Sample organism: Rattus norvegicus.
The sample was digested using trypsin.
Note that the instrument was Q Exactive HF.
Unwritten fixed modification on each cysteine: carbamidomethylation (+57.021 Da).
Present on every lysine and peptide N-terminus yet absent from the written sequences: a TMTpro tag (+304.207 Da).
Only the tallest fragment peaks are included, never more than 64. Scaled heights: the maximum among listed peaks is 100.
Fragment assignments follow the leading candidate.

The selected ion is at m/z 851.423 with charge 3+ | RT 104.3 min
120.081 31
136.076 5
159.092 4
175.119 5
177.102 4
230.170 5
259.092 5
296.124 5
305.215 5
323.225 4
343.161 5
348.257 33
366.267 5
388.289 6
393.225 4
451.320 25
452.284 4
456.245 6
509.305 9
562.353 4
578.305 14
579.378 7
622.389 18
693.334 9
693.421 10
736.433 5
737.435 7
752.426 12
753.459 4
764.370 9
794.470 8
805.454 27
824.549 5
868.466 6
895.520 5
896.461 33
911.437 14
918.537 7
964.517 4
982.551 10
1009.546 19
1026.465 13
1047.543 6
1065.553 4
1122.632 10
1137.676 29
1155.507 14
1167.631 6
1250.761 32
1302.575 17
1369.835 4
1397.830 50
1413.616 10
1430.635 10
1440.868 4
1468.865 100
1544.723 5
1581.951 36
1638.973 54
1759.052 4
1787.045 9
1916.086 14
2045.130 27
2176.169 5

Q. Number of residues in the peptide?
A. Its length is 19 residues.

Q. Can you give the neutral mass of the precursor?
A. The expression (m/z − 1.00728) × 3 evaluates to 2551.247 Da.

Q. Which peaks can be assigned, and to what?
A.
mz,ion
175.119,y1
393.225,y3
578.305,y5
693.334,y6
764.370,y7
911.437,y8
1026.465,y9
1155.507,y10
1302.575,y11
1430.635,y12
452.284,b1
509.305,b2
622.389,b3
736.433,b4
896.461,b5
1009.546,b6
1122.632,b7
1413.616,y12-NH3
868.466,a5
120.081,imm. F
305.215,intact tag

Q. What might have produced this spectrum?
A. FGINCLIQFEDFAN[+0.9840]ANAFR (near certain, 98%)